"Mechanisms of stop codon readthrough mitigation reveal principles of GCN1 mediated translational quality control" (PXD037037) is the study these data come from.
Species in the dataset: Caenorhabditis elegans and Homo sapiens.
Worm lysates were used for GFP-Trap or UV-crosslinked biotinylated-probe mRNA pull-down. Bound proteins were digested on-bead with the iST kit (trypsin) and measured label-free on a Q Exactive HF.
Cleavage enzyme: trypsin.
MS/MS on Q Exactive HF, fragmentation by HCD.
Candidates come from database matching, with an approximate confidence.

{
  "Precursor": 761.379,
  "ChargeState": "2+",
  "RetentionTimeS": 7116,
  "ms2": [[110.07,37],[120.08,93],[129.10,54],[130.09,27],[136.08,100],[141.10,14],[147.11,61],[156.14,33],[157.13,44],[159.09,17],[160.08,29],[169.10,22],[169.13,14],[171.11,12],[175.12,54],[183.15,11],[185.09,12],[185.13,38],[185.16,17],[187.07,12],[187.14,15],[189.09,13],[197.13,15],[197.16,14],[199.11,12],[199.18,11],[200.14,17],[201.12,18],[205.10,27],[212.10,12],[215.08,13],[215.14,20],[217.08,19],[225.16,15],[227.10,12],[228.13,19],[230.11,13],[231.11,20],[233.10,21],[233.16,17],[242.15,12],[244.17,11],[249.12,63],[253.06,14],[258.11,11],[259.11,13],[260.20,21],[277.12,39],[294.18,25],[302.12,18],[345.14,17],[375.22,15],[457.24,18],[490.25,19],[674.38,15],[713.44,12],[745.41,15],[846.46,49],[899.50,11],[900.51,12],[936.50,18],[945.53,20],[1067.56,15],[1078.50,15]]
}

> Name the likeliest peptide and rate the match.
MTSEQVTAAIDDLK, firm

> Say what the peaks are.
{"y1-18": 129.10, "y1-17": 130.09, "y1": 147.11, "a2": 205.10, "b2-18": 215.08, "b2": 233.10, "y2": 260.20, "b3-18": 302.12, "int(SEQ)": 345.14, "y3": 375.22, "y4": 490.25, "y6": 674.38, "y7": 745.41, "y8": 846.46, "y9": 945.53}